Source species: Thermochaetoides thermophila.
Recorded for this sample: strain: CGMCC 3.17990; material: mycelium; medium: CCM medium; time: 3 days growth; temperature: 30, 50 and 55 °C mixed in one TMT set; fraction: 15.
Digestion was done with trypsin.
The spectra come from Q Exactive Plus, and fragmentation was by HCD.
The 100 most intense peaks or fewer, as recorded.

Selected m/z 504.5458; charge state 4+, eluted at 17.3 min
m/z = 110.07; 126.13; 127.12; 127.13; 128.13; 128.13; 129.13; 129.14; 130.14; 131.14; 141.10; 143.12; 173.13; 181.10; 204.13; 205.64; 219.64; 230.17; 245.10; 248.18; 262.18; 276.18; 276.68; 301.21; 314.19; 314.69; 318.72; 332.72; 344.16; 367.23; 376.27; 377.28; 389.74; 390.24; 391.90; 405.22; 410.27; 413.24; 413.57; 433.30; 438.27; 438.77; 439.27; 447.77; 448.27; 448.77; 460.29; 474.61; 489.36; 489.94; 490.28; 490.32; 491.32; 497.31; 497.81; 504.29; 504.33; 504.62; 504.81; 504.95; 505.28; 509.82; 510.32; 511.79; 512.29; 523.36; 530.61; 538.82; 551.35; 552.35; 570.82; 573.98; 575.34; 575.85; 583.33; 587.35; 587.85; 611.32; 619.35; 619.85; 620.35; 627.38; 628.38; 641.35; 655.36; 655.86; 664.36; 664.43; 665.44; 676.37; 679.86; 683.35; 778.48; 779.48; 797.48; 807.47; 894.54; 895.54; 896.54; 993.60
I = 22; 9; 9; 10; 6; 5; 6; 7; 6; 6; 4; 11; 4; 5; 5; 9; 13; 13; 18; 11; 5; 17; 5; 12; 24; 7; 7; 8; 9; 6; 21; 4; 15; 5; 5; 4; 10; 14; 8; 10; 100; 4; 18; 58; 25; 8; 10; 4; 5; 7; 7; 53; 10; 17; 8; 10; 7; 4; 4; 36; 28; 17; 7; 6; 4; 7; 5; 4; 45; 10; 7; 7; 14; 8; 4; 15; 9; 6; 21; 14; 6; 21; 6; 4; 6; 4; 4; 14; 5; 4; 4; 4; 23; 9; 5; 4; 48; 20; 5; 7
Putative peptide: [+229.1629]-AHLLNPM[+15.9949]VPGLHGGK[+229.1629], confident, 99%
PTMs: a TMT 6/10/11-plex tag on the N-terminus, oxidation on M7 and a TMT 6/10/11-plex tag on K15
Formula: C85[13C]8H153N23[15N]2O22S
Calculated monoisotopic mass: 2014.1552 Da
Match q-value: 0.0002
Protein's organism: Chaetomium thermophilum
Precursor neutral mass: 2014.154 Da
Stretches of unproven order: G10-L11
Ion assignments: Imm-H (110.07), tag reporter (126.13), tag reporter (127.12), tag reporter (127.13), tag reporter (128.13), tag reporter (128.13), tag reporter (129.13), tag reporter (129.14), tag reporter (130.14), tag reporter (131.14), b2^2+ (219.64), intact tag (230.17), int(PM[+15.9949]) (245.10), b3^2+ (276.18), b3^2+ 13C (276.68), b1 (301.21), y4^2+ (314.19), y4^2+ 13C (314.69), b4^2+ (332.72), int(PM[+15.9949]V) (344.16), int(VPGL) (367.23), y1 (376.27), y1 13C (377.28), b5^2+ (389.74), b5^2+ 13C (390.24), int(PGLH) (405.22), a2 (410.27), y10^3+ (413.24), y10^3+ 13C (413.57), y2 (433.30), b2 (438.27), b2 13C (439.27), y7^2+ (447.77), y7^2+ 13C (448.27), y7^2+ 13C2 (448.77), y3 (490.32), y3 13C (491.32), y8^2+ (497.31), y8^2+ 13C (497.81), b7^2+ (511.79), b7^2+ 13C (512.29), a3 (523.36), y9-CH4SO^2+ (538.82), b3 (551.35), b3 13C (552.35), y9^2+ (570.82), y10-CH4SO^2+ (587.35), y10-CH4SO^2+ 13C (587.85), int(PM[+15.9949]VPGL) (611.32), y10^2+ (619.35), y10^2+ 13C (619.85), y10^2+ 13C2 (620.35), y4 (627.38), y4 13C (628.38), b4 (664.43), b4 13C (665.44), y11^2+ (676.37), b5 (778.48), b5 13C (779.48), y6 (797.48), y7 (894.54), y7 13C (895.54), y7 13C2 (896.54), y8 (993.60)